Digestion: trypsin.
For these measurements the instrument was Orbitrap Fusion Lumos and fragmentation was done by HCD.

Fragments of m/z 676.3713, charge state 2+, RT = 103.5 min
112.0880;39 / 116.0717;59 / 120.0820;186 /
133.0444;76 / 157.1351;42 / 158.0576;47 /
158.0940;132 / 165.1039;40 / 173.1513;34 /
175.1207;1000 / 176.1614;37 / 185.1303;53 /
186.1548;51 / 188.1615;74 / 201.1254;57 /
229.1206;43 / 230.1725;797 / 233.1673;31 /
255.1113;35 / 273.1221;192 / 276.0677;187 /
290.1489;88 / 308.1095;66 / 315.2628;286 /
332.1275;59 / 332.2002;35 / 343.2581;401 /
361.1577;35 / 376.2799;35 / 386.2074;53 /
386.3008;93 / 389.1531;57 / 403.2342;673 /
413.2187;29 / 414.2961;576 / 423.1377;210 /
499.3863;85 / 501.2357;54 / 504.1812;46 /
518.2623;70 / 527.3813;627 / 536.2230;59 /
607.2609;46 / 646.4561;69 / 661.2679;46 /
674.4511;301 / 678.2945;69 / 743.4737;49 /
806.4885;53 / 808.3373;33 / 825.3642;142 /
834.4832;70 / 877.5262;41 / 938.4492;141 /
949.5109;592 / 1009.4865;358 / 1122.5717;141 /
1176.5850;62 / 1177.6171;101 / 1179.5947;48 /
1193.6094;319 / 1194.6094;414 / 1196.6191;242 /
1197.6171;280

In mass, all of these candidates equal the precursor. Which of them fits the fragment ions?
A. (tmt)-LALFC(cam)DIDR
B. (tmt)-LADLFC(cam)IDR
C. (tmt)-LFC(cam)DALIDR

The answer is A.

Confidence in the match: 0.99
Ions assigned:
immonium R-NH3 112.0880
immonium F 120.0820
immonium C(cam) 133.0444
int(AL-CO) 157.1351
y1-NH3 158.0940
y1 175.1207
int(AL) 185.1303
int(DI-CO) 201.1254
int(DI) 229.1206
whole tag 230.1725
y2-NH3 273.1221
int(C(cam)D) 276.0677
y2 290.1489
int(FC(cam)) 308.1095
a1 315.2628
int(ALF) 332.2002
b1 343.2581
y3-NH3 386.2074
a2 386.3008
int(C(cam)DI) 389.1531
y3 403.2342
b2 414.2961
int(FC(cam)D) 423.1377
a3 499.3863
y4-NH3 501.2357
int(C(cam)DID) 504.1812
y4 518.2623
b3 527.3813
int(LFC(cam)D) 536.2230
a4 646.4561
y5-NH3 661.2679
b4 674.4511
y5 678.2945
a5 806.4885
y6-NH3 808.3373
y6 825.3642
b5 834.4832
y7 938.4492
b6 949.5109
y8 1009.4865
b8 1177.6171